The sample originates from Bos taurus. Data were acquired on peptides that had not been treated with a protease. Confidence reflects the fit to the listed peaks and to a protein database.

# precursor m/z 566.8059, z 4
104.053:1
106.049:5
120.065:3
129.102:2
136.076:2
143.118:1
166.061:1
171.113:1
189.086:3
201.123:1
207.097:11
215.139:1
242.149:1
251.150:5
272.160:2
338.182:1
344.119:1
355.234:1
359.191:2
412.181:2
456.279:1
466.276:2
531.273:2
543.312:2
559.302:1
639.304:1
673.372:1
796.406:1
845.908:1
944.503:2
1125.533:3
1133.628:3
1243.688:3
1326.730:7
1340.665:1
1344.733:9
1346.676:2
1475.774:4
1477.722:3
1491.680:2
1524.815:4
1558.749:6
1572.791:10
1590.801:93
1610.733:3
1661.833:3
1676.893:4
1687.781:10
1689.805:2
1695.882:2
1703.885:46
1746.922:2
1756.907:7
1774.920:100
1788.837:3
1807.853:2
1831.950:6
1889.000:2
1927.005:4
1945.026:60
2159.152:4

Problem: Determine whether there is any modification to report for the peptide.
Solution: No reportable modification.

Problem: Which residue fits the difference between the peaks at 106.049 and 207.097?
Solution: The residue matching the gap of 101.048 is threonine (T), residue mass 101.048.

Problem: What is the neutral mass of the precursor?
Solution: Taking the proton mass 1.00728 off the m/z and then multiplying by 4 gives 2263.194 Da.

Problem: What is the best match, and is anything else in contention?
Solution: IHSKPPREQLGTMDIAIGLTS (confidence 99%)

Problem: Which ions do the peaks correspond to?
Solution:
y1	106.049
y2	207.097
b2	251.150
b3	338.182
b4	466.276
b11	1243.688
b12	1344.733
b13	1475.774
b14	1590.801
b15	1703.885
b16	1774.920
b17++	944.503
b18	1945.026
b20	2159.152
y2-H2O	189.086
y4-H2O	359.191
y6-H2O	543.312
b12-H2O	1326.730
b14-H2O	1572.791
b16-H2O	1756.907
a16	1746.922
int LG-CO	143.118
int LG	171.113
int LT	215.139
int QL	242.149
int LGT	272.160
int IAIG	355.234
immonium M	104.053

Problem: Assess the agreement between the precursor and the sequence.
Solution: Theoretical m/z = 566.8071, thus error = -2.2 ppm.

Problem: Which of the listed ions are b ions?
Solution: b2, b3, b4, b11, b12, b13, b14, b15, b16, b17, b18 and b20.

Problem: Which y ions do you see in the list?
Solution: y1 and y2.